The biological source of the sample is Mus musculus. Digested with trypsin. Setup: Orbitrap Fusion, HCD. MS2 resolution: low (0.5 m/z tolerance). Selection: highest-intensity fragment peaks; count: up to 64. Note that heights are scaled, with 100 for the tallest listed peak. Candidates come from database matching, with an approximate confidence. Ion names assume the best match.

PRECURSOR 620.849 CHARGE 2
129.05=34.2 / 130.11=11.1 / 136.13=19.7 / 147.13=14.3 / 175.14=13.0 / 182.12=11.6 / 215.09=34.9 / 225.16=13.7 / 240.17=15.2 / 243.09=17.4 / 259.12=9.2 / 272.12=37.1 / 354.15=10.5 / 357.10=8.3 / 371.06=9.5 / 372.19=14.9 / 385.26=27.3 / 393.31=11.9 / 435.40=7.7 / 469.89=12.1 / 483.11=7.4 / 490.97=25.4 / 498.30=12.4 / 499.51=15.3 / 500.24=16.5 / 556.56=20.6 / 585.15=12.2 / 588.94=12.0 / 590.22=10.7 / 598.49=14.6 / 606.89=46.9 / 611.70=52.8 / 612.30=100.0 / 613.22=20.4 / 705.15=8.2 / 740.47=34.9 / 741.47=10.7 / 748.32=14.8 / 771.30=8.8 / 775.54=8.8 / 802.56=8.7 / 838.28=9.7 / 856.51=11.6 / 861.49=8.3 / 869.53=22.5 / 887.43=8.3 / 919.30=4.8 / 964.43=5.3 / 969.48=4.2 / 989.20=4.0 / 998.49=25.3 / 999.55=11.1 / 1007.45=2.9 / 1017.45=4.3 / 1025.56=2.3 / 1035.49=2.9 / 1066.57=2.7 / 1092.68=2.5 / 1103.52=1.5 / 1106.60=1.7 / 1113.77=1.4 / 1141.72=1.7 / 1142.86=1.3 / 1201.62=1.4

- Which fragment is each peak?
  y1 175.14
a2 215.09
b2-H2O 225.16
b2 243.09
y2 272.12
b3-H2O 354.15
b3 372.19
y3 385.26
y7++ 435.40
b4-H2O 483.11
y4 498.30
y8++ 500.24
y9++ 556.56
parent-H2O++ 611.70
y6 740.47
y6 isotope 741.47
b7 856.51
y7 869.53
b8 969.48
y8 998.49
y8 isotope 999.55
b9 1066.57

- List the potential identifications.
  1. ELEEKNILPR [0.99]